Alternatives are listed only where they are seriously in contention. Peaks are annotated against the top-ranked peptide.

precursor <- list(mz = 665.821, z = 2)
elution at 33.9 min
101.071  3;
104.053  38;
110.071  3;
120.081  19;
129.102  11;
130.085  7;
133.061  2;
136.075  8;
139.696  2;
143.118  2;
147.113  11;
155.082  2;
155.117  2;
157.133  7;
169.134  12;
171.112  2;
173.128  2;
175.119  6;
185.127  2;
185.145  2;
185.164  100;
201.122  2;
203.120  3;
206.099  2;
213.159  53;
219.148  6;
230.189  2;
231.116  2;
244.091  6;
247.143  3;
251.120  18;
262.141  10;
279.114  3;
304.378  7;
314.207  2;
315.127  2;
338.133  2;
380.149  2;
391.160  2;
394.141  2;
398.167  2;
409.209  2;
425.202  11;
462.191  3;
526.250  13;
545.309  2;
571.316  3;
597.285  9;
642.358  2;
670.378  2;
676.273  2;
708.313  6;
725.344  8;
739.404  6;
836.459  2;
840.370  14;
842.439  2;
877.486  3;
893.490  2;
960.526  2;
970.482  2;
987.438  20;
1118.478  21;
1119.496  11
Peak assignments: 185.164 [a2], 213.159 [b2], 104.053 [immonium M], 1118.478 [y9], 987.438 [y8], 120.081 [immonium F], 251.120 [internal MF-CO], 840.370 [y7], 526.250 [y4], 147.113 [y1], 129.102 [y1-H2O], 425.202 [y3], 262.141 [y2], 597.285 [y5], 725.344 [y6], 136.075 [immonium Y], 130.085 [y1-NH3], 244.091 [internal DQ], 708.313 [y6-NH3], 203.120 [internal VM-CO], 279.114 [internal MF], 101.071 [immonium Q], 315.127 [internal DQA], 394.141 [internal MFD], 391.160 [internal FDQ], 231.116 [internal VM]
Candidates:
1. LVMFDQATYDK 99%
Mods: none; Monoisotopic mass: 1329.6275 Da; Explained intensity: 77%; Neutral mass: 1329.627 Da

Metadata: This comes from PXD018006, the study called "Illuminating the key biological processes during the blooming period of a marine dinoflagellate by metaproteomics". Sampled organism(s): Prorocentrum donghaiense. Experimental condition: material: cells (field phytoplankton); setting: coastal sea, dinoflagellate bloom area; extract: tryptic peptides, high-pH reversed-phase fraction. Proteins were subjected to digestion with trypsin. The peptide ions were fragmented by HCD; the mass spectrometer was Q Exactive HF.